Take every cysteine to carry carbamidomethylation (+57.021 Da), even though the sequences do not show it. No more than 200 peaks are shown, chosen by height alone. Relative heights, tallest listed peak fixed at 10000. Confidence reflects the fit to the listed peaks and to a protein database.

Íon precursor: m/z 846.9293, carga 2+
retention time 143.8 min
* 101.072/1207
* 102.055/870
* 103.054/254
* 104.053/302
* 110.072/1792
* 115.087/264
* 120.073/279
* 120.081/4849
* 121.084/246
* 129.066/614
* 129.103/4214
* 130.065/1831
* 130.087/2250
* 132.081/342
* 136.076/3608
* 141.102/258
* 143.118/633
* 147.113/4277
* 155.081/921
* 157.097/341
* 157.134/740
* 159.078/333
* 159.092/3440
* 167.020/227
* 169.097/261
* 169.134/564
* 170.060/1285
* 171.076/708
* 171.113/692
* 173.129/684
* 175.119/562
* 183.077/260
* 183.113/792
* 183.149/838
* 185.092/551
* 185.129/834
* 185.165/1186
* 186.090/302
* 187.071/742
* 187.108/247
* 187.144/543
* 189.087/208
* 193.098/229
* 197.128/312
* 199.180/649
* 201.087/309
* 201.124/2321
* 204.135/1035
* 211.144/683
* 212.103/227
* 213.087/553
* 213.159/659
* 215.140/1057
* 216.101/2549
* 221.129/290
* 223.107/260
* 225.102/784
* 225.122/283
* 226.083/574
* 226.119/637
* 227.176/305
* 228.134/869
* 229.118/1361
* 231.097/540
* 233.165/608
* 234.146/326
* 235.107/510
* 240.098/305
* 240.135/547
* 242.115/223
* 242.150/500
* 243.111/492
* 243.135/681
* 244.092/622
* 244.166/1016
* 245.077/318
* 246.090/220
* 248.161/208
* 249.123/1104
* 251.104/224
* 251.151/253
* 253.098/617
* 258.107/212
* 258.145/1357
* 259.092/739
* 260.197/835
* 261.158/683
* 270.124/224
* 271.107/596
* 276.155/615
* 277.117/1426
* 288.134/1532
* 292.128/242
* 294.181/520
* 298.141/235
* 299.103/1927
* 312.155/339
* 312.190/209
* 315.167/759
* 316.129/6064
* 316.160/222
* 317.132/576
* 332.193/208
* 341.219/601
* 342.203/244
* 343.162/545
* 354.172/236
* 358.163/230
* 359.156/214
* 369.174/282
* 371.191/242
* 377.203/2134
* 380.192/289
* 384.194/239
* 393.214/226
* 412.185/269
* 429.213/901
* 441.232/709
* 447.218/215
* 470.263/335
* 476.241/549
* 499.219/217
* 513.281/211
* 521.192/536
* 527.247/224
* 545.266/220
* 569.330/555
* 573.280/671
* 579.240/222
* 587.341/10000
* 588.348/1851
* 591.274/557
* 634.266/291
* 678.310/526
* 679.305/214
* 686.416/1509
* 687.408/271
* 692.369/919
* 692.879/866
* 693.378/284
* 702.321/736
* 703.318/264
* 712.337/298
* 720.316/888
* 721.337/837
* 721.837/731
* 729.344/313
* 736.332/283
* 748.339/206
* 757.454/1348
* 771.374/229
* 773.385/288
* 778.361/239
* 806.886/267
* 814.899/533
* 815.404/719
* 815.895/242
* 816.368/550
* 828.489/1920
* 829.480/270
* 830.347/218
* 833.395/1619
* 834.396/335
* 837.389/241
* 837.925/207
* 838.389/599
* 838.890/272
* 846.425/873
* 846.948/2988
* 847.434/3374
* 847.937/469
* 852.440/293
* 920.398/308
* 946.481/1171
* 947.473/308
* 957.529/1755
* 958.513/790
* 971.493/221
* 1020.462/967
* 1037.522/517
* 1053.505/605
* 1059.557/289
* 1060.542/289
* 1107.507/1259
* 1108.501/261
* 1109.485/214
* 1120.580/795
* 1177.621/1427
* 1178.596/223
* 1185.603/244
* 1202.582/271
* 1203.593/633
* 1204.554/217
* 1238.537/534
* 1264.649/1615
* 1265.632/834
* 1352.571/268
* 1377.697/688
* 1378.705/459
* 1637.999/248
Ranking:
- WELSGYEAAVPITEK (confidence 99%)
Molecular formula: C78H117N17O25; Matched intensity: 37%; Bonds covered: 13 of 14; Source protein: Glucokinase regulatory protein (GCKR, Q14397); Location: 19-33; Species: Homo sapiens; Observed mass: 1691.844 Da
Interpreted peaks: {"102.055": "imm E", "129.103": "y1-H2O", "130.087": "y1-NH3", "136.076": "imm Y", "147.113": "y1", "159.092": "imm W", "242.150": "internal-AAV", "258.145": "y2-H2O", "276.155": "y2", "288.134": "a2", "294.181": "internal-PIT-H2O", "312.190": "internal-PIT", "316.129": "b2", "317.132": "b2 13C", "371.191": "internal-EAAV", "377.203": "y3", "429.213": "b3", "441.232": "internal-PITE", "470.263": "y9-H2O++", "569.330": "y5-H2O", "587.341": "y5", "588.348": "y5 13C", "686.416": "y6", "736.332": "b6", "757.454": "y7", "828.489": "y8", "837.925": "precursor-H2O++", "957.529": "y9", "1120.580": "y10", "1177.621": "y11", "1203.593": "b11", "1264.649": "y12"}

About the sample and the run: Species sampled: Homo sapiens. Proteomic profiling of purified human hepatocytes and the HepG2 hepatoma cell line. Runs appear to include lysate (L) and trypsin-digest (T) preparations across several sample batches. The sample: method: Q Exactive, LC-MS/MS. Enzyme: trypsin. Fragmentation type: HCD.